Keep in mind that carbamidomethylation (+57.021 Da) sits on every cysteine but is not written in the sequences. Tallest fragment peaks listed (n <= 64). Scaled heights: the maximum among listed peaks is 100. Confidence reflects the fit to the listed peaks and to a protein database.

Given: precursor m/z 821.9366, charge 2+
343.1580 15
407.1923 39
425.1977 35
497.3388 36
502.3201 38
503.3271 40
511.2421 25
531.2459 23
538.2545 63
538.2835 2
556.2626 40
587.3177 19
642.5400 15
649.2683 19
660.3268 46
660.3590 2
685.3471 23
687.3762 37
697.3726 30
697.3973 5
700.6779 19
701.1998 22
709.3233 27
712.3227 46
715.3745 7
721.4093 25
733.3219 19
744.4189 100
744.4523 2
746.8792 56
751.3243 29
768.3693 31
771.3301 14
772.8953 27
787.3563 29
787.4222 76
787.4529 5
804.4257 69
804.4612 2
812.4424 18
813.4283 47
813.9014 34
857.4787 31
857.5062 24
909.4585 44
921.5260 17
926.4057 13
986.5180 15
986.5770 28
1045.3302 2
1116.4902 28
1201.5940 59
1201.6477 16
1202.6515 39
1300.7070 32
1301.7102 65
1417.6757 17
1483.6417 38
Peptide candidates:
1) VNEVNTEINQLIEK [99%]
PTMs: none; Molecular formula: C70H119N19O26; Intensity explained: 24%; Organism: Mus musculus; Order not shown by the fragments: V1-N2, T6-E7, N9-Q10, L11-K14
Ions assigned: 502.3201 y4, 744.4189 y6, 857.5062 y7, 1201.6477 y10, 1300.7070 y11, 715.3745 y12^2, 343.1580 b3, 556.2626 b5, 425.1977 b4-17, 538.2545 b5-18, 813.4283 precursor-17^2

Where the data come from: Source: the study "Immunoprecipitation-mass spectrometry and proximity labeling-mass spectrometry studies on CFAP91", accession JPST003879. Species of origin: Mus musculus. The study asks which proteins interact with or lie close to the radial spoke 3 protein CFAP91 in mouse testis and sperm. Testis lysates from wild-type mice and from Cfap91 knockout mice rescued with a CFAP91-BioID2-3xFLAG transgene were immunoprecipitated with anti-FLAG. Sperm from the same genotypes were biotin-labelled and streptavidin pull-downs were analysed by LC-MS/MS. The proteins underwent trypsin digestion.